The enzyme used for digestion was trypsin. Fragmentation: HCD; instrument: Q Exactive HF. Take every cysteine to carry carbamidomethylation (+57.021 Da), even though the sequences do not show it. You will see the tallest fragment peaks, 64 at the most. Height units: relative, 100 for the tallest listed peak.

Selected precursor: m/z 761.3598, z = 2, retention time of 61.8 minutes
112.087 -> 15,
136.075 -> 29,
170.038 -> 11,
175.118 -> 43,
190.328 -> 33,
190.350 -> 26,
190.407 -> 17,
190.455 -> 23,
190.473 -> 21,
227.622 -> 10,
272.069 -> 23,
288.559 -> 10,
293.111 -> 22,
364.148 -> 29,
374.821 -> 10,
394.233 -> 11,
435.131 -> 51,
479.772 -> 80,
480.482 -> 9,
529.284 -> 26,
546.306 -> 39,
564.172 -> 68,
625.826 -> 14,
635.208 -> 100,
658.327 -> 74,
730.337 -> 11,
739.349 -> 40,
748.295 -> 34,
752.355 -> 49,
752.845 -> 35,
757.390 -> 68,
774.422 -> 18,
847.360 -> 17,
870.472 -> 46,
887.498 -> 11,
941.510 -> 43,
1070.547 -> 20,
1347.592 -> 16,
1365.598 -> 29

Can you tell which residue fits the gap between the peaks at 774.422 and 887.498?
They sit 113.076 apart, and that matches leucine or isoleucine (L/I) (residue mass 113.084).

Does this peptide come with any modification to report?
Yes - ammonia loss on Q2.

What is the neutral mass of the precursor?
1520.705 Da, calculated as (m/z − 1.00728) × 2.

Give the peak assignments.
imm. R-NH3 at 112.09, imm. Y at 136.08, y1 at 175.12, b2 at 272.07, internal-YE at 293.11, internal-YEA at 364.15, b3 at 435.13, y8++ at 479.77, y4-NH3 at 529.28, y4 at 546.31, b4 at 564.17, y10++ at 625.83, b5 at 635.21, y5-NH3 at 658.33, b6 at 748.30, precursor-H2O++ at 752.36, precursor-NH3++ at 752.85, y6-NH3 at 757.39, y6 at 774.42, b7 at 847.36, y7-NH3 at 870.47, y7 at 887.50, y8-NH3 at 941.51, y9-NH3 at 1070.55, b11 at 1347.59

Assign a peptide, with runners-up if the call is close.
CQ(-17.03)YEALVETNRR 90%

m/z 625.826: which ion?
Ion: y10++. m/z: 625.826. Corresponds to the last 10 residues (YEALVETNRR), charge 2+.